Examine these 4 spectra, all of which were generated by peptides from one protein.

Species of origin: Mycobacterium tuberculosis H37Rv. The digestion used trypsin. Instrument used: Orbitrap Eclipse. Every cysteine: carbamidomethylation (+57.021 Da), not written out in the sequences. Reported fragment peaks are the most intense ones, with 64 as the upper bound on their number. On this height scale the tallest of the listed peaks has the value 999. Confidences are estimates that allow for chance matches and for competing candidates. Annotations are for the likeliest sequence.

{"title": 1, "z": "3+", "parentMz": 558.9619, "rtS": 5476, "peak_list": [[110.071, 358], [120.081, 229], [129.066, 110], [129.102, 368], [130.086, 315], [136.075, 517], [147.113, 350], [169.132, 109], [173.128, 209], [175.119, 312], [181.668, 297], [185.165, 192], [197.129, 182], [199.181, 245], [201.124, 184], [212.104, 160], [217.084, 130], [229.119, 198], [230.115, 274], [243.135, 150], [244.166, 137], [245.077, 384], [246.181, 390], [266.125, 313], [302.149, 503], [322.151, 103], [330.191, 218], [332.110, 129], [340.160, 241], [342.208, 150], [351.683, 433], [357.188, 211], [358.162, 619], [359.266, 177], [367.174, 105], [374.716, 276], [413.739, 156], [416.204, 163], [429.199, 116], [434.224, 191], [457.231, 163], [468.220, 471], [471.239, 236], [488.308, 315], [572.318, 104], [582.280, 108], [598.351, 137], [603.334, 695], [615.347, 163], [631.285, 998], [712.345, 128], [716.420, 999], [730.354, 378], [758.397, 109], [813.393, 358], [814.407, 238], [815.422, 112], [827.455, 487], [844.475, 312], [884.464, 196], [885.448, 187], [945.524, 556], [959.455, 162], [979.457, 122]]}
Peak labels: y1 at 147.113; y2 at 246.181; y3 at 359.266; y4 at 488.308; y5 at 603.334; y6 at 716.420; y7 at 844.475; y8 at 945.524; b3 at 340.160; b4 at 468.220; b5 at 631.285; b6 at 730.354; b7^2+ at 416.204; b8 at 959.455; y1-18 at 129.102; y1-17 at 130.086; y7-17 at 827.455; y7-18^2+ at 413.739; b3-18 at 322.151; b6-18 at 712.345; b7-18 at 813.393; VT-28 internal at 173.128; VT internal at 201.124; TQ-18 internal at 212.104; DE-28 internal at 217.084; ID internal at 229.119; TQ internal at 230.115; EL internal at 243.135; DE internal at 245.077; HQ internal at 266.125; IDE internal at 358.162; THQ internal at 367.174; DELV internal at 457.231; immonium H at 110.071; immonium Y at 136.075
Call: TTHQYVTQIDELVK
Probability: 0.99
Other possibilities: none in contention

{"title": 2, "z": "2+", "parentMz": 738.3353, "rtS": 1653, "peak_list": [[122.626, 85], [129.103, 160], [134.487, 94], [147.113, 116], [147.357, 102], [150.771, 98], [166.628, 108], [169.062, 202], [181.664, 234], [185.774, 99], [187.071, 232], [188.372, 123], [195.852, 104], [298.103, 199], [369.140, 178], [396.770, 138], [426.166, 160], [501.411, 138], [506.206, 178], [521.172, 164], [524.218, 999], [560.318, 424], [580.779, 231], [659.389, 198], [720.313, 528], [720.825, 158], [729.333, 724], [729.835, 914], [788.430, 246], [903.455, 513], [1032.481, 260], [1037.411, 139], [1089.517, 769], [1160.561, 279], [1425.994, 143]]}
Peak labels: y1 at 147.113; y5 at 560.318; y6 at 659.389; y7 at 788.430; y8 at 903.455; y9 at 1032.481; y10 at 1089.517; y11 at 1160.561; y11^2+ at 580.779; b2 at 187.071; y1-18 at 129.103; b2-18 at 169.062; b3-18 at 298.103; b4-18 at 369.140; b5-18 at 426.166; p-18^2+ at 729.333; p-17^2+ at 729.835
Call: EGEAGEDEVGRAEK
Probability: 0.99
Other possibilities: none in contention

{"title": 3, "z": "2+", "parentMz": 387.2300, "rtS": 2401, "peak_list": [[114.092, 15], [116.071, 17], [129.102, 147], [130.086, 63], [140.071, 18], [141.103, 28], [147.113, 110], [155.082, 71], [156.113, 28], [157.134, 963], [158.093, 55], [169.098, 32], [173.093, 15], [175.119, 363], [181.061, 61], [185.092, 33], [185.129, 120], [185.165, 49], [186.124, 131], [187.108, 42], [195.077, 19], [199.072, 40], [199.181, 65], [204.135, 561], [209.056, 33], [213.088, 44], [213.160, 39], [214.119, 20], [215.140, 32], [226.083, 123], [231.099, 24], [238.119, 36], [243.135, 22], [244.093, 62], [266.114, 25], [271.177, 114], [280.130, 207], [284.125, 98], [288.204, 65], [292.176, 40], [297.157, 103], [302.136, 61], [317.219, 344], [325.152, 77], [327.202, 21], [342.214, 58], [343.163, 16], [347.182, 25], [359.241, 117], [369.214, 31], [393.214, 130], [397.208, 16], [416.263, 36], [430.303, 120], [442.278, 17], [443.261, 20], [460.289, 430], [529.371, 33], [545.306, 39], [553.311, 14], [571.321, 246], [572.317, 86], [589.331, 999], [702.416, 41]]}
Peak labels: y1 at 175.119; y2 at 288.204; y3 at 359.241; y4 at 460.289; y5 at 589.331; y6 at 702.416; b2 at 185.129; y1-17 at 158.093; y2-17 at 271.177; y3-17 at 342.214; y4-18 at 442.278; y4-17 at 443.261; y5-18 at 571.321; b4-18 at 397.208; a2 at 157.134; TA-18 internal at 155.082; TA internal at 173.093; ET-18 internal at 213.088; IE-28 internal at 215.140; ET internal at 231.099; IE internal at 243.135; ETA-18 internal at 284.125; ETA internal at 302.136
Call: AIETAIR
Probability: 0.99
Other possibilities: none in contention

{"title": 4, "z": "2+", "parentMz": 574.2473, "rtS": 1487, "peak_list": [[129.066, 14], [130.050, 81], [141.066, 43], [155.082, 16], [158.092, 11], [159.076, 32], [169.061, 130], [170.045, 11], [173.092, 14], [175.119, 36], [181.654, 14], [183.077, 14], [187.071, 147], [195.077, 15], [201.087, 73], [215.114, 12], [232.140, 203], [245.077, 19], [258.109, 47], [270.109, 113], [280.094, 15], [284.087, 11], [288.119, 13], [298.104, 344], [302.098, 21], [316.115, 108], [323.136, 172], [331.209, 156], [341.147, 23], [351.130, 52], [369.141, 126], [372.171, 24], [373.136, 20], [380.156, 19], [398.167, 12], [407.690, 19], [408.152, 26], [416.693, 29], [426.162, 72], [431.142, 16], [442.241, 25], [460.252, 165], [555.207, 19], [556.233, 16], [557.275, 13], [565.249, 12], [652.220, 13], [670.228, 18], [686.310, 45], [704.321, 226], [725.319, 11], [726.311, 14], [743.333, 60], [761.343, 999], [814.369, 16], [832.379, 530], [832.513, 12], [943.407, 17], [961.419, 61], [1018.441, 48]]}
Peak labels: y1 at 175.119; y2 at 232.140; y3 at 331.209; y4 at 460.252; y6 at 704.321; y7 at 761.343; y8 at 832.379; y8^2+ at 416.693; y9 at 961.419; y10 at 1018.441; b2 at 187.071; b3 at 316.115; y1-17 at 158.092; y2-17 at 215.114; y4-18 at 442.241; y6-18 at 686.310; y7-18 at 743.333; y7-18^2+ at 372.171; y8-18 at 814.369; y8-18^2+ at 407.690; y9-18 at 943.407; b2-18 at 169.061; b3-18 at 298.104; b4-18 at 369.141; b5-18 at 426.162; b6-18 at 555.207; b7-18 at 670.228; a2 at 159.076; a3 at 288.119; AG internal at 129.066; EA-28 internal at 173.092; EA-18 internal at 183.077; EA internal at 201.087; ED internal at 245.077; GEA internal at 258.109; GED-18 internal at 284.087; GED internal at 302.098; AGED internal at 373.136; GEDE internal at 431.142
Call: EGEAGEDEVGR
Probability: 0.99
Other possibilities: none in contention

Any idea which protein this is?
Ribosome-recycling factor (frr, P9WGY1).

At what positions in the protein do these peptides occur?
AIETAIR (77-83), EGEAGEDEVGR (145-155), EGEAGEDEVGRAEK (145-158), TTHQYVTQIDELVK (163-176).

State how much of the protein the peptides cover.
35 of 185 residues, which is 19%.